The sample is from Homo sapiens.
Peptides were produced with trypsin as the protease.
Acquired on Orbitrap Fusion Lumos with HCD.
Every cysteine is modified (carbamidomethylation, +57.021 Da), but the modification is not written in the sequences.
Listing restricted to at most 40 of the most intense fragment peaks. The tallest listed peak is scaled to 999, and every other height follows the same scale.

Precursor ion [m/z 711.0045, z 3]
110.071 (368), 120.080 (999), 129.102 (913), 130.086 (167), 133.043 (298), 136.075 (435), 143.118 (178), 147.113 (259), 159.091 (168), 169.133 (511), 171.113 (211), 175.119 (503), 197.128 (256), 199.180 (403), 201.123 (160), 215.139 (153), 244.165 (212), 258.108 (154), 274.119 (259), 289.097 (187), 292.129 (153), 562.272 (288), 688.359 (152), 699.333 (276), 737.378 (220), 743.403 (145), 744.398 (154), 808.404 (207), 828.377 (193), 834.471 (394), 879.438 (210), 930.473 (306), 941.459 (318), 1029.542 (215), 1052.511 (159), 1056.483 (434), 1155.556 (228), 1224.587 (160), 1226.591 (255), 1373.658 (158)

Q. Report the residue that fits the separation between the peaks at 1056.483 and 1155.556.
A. Between the peaks lies a gap of 99.073, matching valine (V), for which the residue mass is 99.068.

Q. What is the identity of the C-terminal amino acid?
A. It is arginine (R).

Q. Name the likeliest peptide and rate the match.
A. LLNCQEFAVDLEHHSYR 99%

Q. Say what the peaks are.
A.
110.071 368 imm(H)
120.080 999 imm(F)
129.102 913 ?
130.086 167 ?
133.043 298 imm(C(cam))
136.075 435 imm(Y)
143.118 178 AV-CO internal
147.113 259 ?
159.091 168 ?
169.133 511 ?
171.113 211 AV internal
175.119 503 y_1
197.128 256 ?
199.180 403 a_2
201.123 160 ?
215.139 153 ?
244.165 212 ?
258.108 154 QE internal
274.119 259 ?
289.097 187 CQ internal
292.129 153 ?
562.272 288 y_4
688.359 152 ?
699.333 276 y_5
737.378 220 ?
743.403 145 ?
744.398 154 ?
808.404 207 ?
828.377 193 y_6
834.471 394 ?
879.438 210 ?
930.473 306 ?
941.459 318 y_7
1029.542 215 ?
1052.511 159 ?
1056.483 434 y_8
1155.556 228 y_9
1224.587 160 ?
1226.591 255 y_10
1373.658 158 y_11